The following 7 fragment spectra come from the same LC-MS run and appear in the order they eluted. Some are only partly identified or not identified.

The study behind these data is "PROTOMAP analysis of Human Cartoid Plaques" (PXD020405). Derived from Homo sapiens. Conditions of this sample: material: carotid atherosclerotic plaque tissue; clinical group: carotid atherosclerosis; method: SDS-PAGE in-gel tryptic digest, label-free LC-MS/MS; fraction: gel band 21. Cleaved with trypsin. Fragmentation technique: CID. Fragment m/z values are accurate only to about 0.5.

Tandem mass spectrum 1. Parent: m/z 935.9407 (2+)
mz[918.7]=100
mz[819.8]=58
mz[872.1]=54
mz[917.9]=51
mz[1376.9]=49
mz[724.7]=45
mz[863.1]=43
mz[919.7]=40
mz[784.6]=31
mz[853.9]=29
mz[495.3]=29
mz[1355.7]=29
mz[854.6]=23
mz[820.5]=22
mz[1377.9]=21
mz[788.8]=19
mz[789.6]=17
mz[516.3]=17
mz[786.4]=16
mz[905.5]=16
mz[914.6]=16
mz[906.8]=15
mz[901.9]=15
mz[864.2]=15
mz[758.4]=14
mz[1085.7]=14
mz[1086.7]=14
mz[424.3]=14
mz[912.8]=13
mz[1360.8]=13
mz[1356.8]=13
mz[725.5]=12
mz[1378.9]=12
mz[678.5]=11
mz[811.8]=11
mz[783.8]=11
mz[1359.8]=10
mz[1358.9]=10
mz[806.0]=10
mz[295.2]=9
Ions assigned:
y5	516.3
y10	1085.7
y13 +PGH	1376.9
y14^2 +A	724.7
b2 +(+27.99)-HE	295.2
b3 +E	424.3
b4 +A	495.3
b7 +PGH	786.4
b12	1355.7
b12^2	678.5
b15^2 +PNA	819.8
b16^2 +S	863.1
y13-17	1359.8
a7	758.4
b12+i	1356.8
y13+i	1377.9
Top hit: (+27.99)-HEEAPGHRPTTNPNASK (0.90)
Elemental formula: C77H119N27O28 | Taxon: Homo sapiens

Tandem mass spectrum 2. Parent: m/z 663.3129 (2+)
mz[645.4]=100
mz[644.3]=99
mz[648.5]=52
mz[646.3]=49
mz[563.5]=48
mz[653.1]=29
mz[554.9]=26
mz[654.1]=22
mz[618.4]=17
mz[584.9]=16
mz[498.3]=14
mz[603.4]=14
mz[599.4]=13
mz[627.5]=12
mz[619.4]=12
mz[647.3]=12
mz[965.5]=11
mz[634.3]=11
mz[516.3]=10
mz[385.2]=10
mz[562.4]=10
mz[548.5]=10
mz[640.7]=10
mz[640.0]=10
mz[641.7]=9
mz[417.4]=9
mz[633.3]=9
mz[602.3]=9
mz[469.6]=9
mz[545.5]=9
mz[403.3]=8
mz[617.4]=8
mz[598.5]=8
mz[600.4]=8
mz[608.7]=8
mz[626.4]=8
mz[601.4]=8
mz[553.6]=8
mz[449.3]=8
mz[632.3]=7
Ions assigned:
y3 +QC(+71.04)K	449.3
y4 +I	562.4
y8	965.5
y9^2 +C(+57.02)	563.5
b6-18	632.3
Top hit: SIC(+57.02)STTNIQC(+71.04)K (0.55)

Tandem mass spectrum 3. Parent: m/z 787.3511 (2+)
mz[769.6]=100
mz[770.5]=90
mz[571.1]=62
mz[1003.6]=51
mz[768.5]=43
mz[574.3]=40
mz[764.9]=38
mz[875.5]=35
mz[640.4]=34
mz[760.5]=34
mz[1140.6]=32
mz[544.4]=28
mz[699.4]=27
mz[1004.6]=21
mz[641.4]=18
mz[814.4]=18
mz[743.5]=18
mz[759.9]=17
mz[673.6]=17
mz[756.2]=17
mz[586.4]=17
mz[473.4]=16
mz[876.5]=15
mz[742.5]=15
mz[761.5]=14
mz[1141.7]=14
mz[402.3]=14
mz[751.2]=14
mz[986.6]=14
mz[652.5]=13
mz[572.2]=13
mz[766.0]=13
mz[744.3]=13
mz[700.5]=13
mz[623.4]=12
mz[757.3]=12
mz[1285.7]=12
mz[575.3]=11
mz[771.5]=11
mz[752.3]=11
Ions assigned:
y3 +INR	402.3
y4 +A	473.4
y5 +A	544.4
y7 +SE	760.5
y8 +D	875.5
y9 +Q	1003.6
y10 +H	1140.6
y11^2 +Y	652.5
b5	699.4
b6 +D	814.4
y7-18	742.5
y7-17	743.5
y9-17	986.6
y10^2 or b4	571.1
b11 or y11-18	1285.7
b5+i	700.5
y7+i	761.5
y8+i	876.5
y9+i	1004.6
y10+i	1141.7
Top hit: (+27.99)-QNYHQDSEAAINR (0.90)
Elemental formula: C64H96N22O25 | Taxon: Homo sapiens

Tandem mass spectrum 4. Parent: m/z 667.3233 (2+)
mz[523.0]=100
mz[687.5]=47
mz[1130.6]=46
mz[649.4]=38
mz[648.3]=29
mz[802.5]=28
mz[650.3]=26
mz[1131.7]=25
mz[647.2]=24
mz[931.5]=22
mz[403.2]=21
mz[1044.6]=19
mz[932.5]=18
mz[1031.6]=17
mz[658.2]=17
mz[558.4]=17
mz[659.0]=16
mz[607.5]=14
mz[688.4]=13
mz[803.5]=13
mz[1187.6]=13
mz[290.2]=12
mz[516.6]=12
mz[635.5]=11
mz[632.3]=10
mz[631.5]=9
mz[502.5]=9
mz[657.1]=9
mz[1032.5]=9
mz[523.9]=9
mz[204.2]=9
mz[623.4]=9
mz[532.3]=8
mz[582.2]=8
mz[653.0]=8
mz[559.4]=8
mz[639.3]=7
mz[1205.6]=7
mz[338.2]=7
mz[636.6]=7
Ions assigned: nothing assigned
Top hit: no peptide assigned

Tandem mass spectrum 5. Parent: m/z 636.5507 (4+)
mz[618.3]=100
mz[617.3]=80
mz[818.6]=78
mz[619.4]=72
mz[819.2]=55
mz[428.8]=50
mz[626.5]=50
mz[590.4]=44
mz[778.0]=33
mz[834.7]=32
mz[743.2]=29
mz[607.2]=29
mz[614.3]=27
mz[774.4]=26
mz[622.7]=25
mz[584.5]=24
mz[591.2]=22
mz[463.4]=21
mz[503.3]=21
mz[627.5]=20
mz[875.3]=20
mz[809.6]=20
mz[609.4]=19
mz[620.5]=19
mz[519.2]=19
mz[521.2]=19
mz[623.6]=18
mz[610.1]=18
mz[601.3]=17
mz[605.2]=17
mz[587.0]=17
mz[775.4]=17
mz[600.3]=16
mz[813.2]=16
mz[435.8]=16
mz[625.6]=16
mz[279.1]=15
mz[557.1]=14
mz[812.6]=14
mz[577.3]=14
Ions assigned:
y7	774.4
y8 +T	875.3
y14^2	809.6
b8^2	463.4
b13^2	778.0
b13^3	519.2
b14^2 +L	834.7
b15^3 +T	590.4
b19^3	743.2
y7+i	775.4
Top hit: ARPPQEDMTDREQLTNDKTPEA as its M+1 isotope (0.70)

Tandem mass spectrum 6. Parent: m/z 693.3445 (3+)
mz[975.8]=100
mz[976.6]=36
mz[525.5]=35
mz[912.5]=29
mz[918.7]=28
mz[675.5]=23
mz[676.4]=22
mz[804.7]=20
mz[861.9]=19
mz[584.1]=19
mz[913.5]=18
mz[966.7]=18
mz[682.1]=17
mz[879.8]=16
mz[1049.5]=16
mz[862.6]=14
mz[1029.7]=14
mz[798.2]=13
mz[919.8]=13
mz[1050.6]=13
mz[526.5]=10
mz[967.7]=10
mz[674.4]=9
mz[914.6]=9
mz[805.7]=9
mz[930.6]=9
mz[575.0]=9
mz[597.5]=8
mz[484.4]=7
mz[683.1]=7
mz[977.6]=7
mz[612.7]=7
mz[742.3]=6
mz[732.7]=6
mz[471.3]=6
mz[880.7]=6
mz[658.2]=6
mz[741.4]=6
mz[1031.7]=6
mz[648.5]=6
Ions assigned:
y3 +YC(+71.04)K	484.4
y4 +I	597.5
y7 +GEE	912.5
y8 +H	1049.5
y8^2	525.5
y14^2	804.7
y15^2 +D	861.9
y16^2 +L	918.7
y17^2 +N	975.8
b4	471.3
b9	930.6
b10 +V	1029.7
b11^2 +H	584.1
b14^2 +GEE	741.4
b15^2 +I	798.2
b16^2 +Y	879.8
b7-18	742.3
y9^2 or b11-18^2	575.0
b17^2 or y17-18^2	966.7
y7+i	913.5
y8+i	1050.6
Top hit: KNLDSTTVAVHGEEIYC(+71.04)K (0.75)

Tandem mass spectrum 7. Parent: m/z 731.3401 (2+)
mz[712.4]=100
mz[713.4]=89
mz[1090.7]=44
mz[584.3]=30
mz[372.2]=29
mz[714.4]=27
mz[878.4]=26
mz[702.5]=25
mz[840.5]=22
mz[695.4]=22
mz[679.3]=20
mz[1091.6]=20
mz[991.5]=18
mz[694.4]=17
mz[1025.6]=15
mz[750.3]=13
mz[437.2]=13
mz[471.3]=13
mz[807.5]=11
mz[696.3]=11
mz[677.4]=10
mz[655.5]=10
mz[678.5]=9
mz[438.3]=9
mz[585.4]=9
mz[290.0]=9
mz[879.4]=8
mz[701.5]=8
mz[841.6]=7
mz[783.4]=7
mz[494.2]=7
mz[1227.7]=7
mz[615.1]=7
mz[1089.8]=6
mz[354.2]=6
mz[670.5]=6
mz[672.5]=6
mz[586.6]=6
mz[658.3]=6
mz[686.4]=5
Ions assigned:
y3 +HSE	372.2
y4 +V	471.3
y5 +L	584.3
y6 +A	655.5
y7 +G	712.4
y8 +A	783.4
y9 +G	840.5
y11 +GQ	1025.6
b3 +(+27.99)-GFG	290.0
b4 +F	437.2
b5 +G	494.2
b7 +QG	679.3
b8 +A	750.3
b9 +G	807.5
b10 +A	878.4
b11 +L	991.5
b12 +V	1090.7
b13 +H	1227.7
y3-18	354.2
y7-18	694.4
y5+i	585.4
y9+i	841.6
b10+i	879.4
b12+i	1091.6
Top hit: (+27.99)-GFGFGQGAGALVHSE (0.90)
Elemental formula: C65H92N18O21 | Taxon: Homo sapiens